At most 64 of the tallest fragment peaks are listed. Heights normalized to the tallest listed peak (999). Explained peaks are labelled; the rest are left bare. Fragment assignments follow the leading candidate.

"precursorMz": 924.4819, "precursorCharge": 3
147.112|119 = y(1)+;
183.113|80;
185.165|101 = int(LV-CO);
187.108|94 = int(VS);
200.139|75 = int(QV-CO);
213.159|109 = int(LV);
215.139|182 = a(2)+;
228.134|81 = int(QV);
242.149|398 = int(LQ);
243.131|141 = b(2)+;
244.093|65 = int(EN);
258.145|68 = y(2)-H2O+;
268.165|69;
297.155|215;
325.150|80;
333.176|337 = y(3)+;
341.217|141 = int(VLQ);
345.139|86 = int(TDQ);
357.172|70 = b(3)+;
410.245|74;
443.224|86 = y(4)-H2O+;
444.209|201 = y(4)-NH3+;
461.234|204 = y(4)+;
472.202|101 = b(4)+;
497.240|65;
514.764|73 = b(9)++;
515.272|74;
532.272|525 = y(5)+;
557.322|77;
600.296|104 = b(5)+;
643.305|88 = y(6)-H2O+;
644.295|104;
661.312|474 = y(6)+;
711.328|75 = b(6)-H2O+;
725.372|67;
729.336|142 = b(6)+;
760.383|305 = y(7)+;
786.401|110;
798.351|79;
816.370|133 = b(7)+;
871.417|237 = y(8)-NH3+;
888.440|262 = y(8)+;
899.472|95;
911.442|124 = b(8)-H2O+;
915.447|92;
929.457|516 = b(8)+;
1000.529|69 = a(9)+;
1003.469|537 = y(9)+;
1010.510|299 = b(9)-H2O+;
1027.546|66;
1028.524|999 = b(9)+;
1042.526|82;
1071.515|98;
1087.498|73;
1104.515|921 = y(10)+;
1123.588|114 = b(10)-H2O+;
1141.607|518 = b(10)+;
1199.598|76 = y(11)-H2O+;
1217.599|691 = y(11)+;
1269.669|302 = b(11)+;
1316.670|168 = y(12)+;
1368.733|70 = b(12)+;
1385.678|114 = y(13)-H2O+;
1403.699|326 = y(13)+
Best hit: LENDKESLVLQVSVLTDQVEAQGEK [confident]
Mods: none; Molecular formula: C118H199N31O45; Precursor error: +0.1 ppm; Explained intensity: 87%; Cleavages seen: 22 of 24; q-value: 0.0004

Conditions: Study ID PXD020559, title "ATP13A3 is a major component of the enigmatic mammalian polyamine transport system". In terms of species, the sample is from Cricetulus griseus. The study asks why mutant Chinese hamster ovary cells (CHO-MG) take up less polyamine and resist the polyamine synthesis inhibitor MGBG. Label-free membrane proteomics compared four biological replicates each of wild-type CHO and CHO-MG cells, alongside genome sequencing and knockdown or complementation of ATP13A3. Sample conditions: strain: CHO cells; material: cells; extract: membrane fraction. The digesting enzyme was trypsin. Acquisition instrument: Q Exactive HF. Fragment peaks have been charge-reduced to 1+ wherever their charge could be determined.